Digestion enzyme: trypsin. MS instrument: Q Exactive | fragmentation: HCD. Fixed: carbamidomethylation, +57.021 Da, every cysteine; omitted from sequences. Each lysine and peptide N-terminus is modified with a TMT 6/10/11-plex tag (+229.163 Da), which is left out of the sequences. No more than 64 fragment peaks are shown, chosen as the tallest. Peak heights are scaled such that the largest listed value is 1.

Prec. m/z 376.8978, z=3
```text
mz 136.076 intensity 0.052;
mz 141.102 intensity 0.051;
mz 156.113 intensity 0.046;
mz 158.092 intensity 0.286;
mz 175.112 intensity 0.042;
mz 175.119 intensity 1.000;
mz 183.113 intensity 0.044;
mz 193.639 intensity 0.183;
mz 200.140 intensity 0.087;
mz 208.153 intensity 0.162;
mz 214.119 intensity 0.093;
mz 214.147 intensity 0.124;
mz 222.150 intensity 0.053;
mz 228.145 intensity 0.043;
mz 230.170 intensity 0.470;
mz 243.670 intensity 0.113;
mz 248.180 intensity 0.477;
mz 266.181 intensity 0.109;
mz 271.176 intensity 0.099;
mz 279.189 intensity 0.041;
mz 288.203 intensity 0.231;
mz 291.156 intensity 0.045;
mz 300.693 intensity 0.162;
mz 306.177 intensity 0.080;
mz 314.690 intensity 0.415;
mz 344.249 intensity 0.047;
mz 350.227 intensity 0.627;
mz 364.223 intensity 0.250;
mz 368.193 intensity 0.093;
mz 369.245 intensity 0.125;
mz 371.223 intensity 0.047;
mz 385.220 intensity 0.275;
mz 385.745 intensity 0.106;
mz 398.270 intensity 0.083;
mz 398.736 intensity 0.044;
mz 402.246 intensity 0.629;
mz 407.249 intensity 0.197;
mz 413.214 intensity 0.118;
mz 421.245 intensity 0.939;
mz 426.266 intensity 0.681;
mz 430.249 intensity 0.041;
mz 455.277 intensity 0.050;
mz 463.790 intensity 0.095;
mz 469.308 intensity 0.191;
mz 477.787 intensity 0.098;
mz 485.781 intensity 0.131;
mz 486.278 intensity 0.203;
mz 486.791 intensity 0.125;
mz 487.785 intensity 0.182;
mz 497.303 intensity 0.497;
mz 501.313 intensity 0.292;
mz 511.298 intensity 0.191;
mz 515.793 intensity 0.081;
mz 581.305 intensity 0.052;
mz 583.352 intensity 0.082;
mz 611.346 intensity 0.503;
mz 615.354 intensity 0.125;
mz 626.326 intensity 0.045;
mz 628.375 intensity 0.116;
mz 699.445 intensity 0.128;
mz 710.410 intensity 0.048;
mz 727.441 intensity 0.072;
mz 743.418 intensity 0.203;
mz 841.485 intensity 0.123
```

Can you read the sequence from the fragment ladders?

Charge 3+ and m/z 376.8978 put the neutral mass of the precursor at 1127.672 Da.

Reading from the C-terminal end, the y series starts at water plus a proton (19.018):
y1 175.119: +156.101 = R
y2 288.203: +113.084 = L/I
y3 402.246: +114.043 = N
y4 501.313: +99.067 = V
y5 615.354: +114.041 = N
y? 743.418: +128.064 = possibly Q, or A + G
Remaining mass between the last y ion and MH+: 385.26 = R with the terminal +229.16

b ions: N-terminus first, starting mass one proton (1.007):
b? 628.375: +627.368 = an unread stretch
b? 727.441: +99.066 = V
b? 841.485: +114.044 = N
How far from the last b ion to MH+ minus water? 269.18 = possibly L/I + R

Together the steps give R<gap 128.064>NVNLR, with each open stretch written as its mass. Mass does not tell L from I, so L stands for either.

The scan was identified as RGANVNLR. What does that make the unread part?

GA weighs 128.059, for the gap of 128.064.
The peptide's calculated mass is 1127.673 Da.

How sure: 0.99
Annotated peaks:
- 158.09: y1-NH3
- 175.12: y1
- 193.64: b1(2+)
- 214.12: int NV
- 222.15: b2(2+)
- 230.17: cleaved tag
- 271.18: y2-NH3
- 288.20: y2
- 306.18: b4-NH3(2+)
- 314.69: b4(2+)
- 364.22: b5(2+)
- 371.22: p-NH3(3+)
- 385.22: y3-NH3
- 402.25: y3
- 421.25: b6(2+)
- 426.27: b2-NH3
- 477.79: b7(2+)
- 497.30: b3-NH3
- 501.31: y4
- 611.35: b4-NH3
- 615.35: y5
- 628.38: b4
- 699.45: a5
- 710.41: b5-NH3
- 727.44: b5
- 743.42: y7
- 841.49: b6